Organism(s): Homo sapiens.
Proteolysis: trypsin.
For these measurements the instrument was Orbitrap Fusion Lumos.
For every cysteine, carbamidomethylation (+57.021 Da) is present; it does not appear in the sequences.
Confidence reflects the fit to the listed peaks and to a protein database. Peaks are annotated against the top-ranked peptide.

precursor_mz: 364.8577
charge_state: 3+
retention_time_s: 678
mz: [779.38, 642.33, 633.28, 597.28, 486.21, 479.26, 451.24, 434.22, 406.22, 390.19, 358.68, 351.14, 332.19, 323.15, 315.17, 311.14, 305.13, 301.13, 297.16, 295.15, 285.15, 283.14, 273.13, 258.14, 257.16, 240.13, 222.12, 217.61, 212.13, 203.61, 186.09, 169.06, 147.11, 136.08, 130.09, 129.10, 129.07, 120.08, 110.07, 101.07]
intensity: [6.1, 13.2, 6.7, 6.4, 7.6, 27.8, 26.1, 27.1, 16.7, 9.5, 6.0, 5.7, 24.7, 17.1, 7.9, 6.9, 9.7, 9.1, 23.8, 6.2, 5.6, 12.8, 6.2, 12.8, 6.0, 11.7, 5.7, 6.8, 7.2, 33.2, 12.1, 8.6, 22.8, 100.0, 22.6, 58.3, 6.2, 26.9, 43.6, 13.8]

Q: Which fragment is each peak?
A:
y1	147.11
y3	332.19
y4	479.26
y4^2	240.13
y5	642.33
y6	779.38
y6^2	390.19
b4	451.24
y1-H2O	129.10
y1-NH3	130.09
y2-H2O	257.16
y2-NH3	258.14
y3-NH3	315.17
b3-NH3	297.16
b4-NH3	434.22
b4-NH3^2	217.61
b5-NH3	597.28
int GQ	186.09
int HY-CO	273.13
int YF-CO	283.14
int HY	301.13
int YF	311.14
int GQH	323.15
int GQHY	486.21
Imm-Q	101.07
Imm-H	110.07
Imm-F	120.08
Imm-Y	136.08

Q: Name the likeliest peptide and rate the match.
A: KGQHYFGQK
P(correct): 99%
Other candidates: none in contention

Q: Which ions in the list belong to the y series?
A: y1, y3, y4, y5 and y6.